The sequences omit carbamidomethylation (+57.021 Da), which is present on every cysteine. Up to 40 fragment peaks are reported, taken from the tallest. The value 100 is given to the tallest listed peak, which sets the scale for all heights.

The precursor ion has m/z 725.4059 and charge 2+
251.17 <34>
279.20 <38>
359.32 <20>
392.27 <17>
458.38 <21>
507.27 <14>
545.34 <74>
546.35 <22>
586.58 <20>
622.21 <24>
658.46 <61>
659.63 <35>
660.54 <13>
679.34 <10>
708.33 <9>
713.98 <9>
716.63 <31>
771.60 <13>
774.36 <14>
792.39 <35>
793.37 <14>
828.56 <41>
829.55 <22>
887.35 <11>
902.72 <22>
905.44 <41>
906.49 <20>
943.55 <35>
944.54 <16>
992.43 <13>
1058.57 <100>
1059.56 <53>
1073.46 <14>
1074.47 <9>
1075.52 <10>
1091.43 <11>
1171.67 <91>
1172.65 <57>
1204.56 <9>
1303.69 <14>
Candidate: MFIDDGLISVIVK - very high
Mods: none
Explained intensity: 91%
Cleavages seen: 11 of 12
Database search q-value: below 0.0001
Marked peaks: {"359.32": "y3", "458.38": "y4", "545.34": "y5", "658.46": "y6", "771.60": "y7", "828.56": "y8", "943.55": "y9", "1058.57": "y10", "1171.67": "y11", "586.58": "y11²⁺", "279.20": "b2", "392.27": "b3", "507.27": "b4", "622.21": "b5", "679.34": "b6", "792.39": "b7", "905.44": "b8", "992.43": "b9", "1091.43": "b10", "1204.56": "b11", "1303.69": "b12", "774.36": "b7-H2O", "887.35": "b8-H2O", "1073.46": "b10-H2O", "251.17": "a2", "716.63": "precursor-H2O²⁺", "546.35": "y5 isotope", "793.37": "b7 isotope", "829.55": "y8 isotope", "906.49": "b8 isotope", "944.54": "y9 isotope", "1059.56": "y10 isotope", "1074.47": "b10-H2O isotope", "1172.65": "y11 isotope"}

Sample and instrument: The specimen is from Magallana gigas. Recorded for this sample: material: gill mitochondria; extract: phosphoprotein-enriched mitochondrial proteins. Enzyme: trypsin. Frag. method: CID. Low-resolution MS/MS; allow 0.5 m/z on fragment masses.